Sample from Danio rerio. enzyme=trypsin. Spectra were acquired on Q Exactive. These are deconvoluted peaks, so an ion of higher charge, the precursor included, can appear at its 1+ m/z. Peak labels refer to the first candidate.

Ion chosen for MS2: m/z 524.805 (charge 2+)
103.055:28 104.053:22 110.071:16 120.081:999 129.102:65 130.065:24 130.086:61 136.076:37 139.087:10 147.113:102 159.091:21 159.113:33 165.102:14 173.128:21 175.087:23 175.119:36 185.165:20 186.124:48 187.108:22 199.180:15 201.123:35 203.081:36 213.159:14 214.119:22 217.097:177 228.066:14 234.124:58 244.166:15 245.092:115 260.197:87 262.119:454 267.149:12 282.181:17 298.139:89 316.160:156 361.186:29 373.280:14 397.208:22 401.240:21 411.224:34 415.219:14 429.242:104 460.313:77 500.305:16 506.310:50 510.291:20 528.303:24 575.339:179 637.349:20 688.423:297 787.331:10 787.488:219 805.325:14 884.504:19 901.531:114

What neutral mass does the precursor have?
Mass (neutral) 1047.595 Da, computed as (m/z − 1.00728) × 2.

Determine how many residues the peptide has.
Its length is 9 residues.

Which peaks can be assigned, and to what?
y1 147.113
y2 260.197
y3 373.280
y4 460.313
y5 575.339
y6 688.423
y7 787.488
y8 901.531
b2 262.119
b3 361.186
y1-H2O 129.102
y1-NH3 130.086
b2-NH3 245.092
a2 234.124
int SL-CO 173.128
int VL-CO 185.165
int NV-CO 186.124
int SL 201.123
int VL 213.159
int NV 214.119
int VLDS 415.219
F immonium 120.081

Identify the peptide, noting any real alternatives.
FNVLDSLIK 99%

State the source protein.
Extracellular matrix protein 2 isoform X1 (si:dkey-32e6.6, A0AC58IKZ2), residues 21 to 29.

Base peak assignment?
Ion F immonium is the peak at m/z 120.081: the immonium ion of phenylalanine.

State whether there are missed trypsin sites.
No missed sites.

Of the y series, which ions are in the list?
y1, y2, y3, y4, y5, y6, y7 and y8.